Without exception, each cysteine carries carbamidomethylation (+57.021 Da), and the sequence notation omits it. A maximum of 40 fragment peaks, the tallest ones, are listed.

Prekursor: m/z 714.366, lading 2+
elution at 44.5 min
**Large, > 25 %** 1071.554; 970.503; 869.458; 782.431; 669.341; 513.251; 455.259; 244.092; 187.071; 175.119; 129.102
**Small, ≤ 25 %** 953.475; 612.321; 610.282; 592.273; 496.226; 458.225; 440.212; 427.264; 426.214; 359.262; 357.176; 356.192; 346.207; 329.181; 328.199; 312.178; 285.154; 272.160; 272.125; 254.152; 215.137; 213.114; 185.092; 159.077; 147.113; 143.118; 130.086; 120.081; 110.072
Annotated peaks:
immonium H: 110.072
a2: 159.077
y1: 175.119
b2: 187.071
internal LT: 215.137
b3: 244.092
internal GLT-18: 254.152
internal GLT: 272.160
y2: 312.178
a4: 329.181
b4: 357.176
b5-18: 440.212
b5: 458.225
y4-17: 496.226
y4: 513.251
y5: 612.321
y6: 669.341
y7: 782.431
y8: 869.458
y9-17: 953.475
y9: 970.503
y10: 1071.554
Best hit: DAGLTTSIGVSNHR (99%)
Molecular formula: C58H98N20O22
Calculated monoisotopic mass: 1426.7165 Da
Matched intensity: 72%
Cleavages seen: 11 of 13
Order taken from the database: D1-A2, S11-N12

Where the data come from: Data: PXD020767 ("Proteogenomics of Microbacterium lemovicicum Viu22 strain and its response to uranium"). Organism of origin: Microbacterium sp. LEw-1055. Sample details: strain: Viu22. Digestion of the proteins employed trypsin. Instrument | Q Exactive HF.